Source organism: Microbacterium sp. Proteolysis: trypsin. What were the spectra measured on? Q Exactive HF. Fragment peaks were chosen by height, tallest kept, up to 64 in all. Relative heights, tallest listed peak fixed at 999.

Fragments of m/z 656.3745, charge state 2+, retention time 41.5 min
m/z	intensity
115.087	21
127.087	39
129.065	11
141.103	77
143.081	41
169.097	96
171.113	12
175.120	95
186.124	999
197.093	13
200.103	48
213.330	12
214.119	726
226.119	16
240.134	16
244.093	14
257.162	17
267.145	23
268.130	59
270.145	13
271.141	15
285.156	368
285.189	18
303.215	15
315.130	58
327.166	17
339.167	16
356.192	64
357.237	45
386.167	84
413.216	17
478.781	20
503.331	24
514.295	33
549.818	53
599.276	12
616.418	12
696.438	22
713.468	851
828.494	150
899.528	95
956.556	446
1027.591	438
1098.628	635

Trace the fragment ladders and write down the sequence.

A precursor at m/z 656.3745 with charge 2+ means a neutral mass of 1310.734 Da.

The y series is read from the C-terminus and starts from water plus a proton (19.018):
y1 175.120: +156.102 = R
y2 303.215: +128.095 = K
y4 503.331: +200.116 = a gap that fits L/I + S, or T + V (order open)
y5 616.418: +113.087 = L/I
y6 713.468: +97.050 = P
y7 828.494: +115.026 = D
y8 899.528: +71.034 = A
y9 956.556: +57.028 = G
y10 1027.591: +71.035 = A
y11 1098.628: +71.037 = A
From the final y ion to the whole peptide (MH+): 213.11 = a gap that fits G + R, or N + V (order open)

b ions, from the N-terminus, starting at a proton (1.007):
b2 214.119: +213.112 = a gap that fits G + R, or N + V (order open)
b3 285.156: +71.037 = A
b4 356.192: +71.036 = A
b5 413.216: +57.024 = G
b? 599.276: +186.060 = a gap that fits W, or A + D, or E + G (order open)

These steps get as far as [213.112 Da]AAGADPL[200.116 Da]KR, leaving the gaps open. L is written for L/I.

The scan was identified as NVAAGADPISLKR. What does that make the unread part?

NV weighs 213.111, for the gap of 213.112.
SL weighs 200.116, for the gap of 200.116.
Total: 1310.731 Da calculated, 1310.734 Da from the precursor.

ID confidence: firm, 99%
Assigned peaks: 115.087 int(AA-28), 129.065 int(AG), 143.081 int(AA), 171.113 int(VA), 175.120 y1, 186.124 a2, 197.093 b2-17, 200.103 int(AAG), 214.119 b2, 244.093 int(GAD), 257.162 a3, 267.145 b3-18, 268.130 b3-17, 271.141 int(AAGA), 285.156 b3, 303.215 y2, 315.130 int(AGAD), 339.167 b4-17, 356.192 b4, 357.237 y6^2, 413.216 b5, 478.781 y9^2, 503.331 y4, 514.295 y10^2, 549.818 y11^2, 599.276 b7, 616.418 y5, 696.438 y6-17, 713.468 y6, 828.494 y7, 899.528 y8, 956.556 y9, 1027.591 y10, 1098.628 y11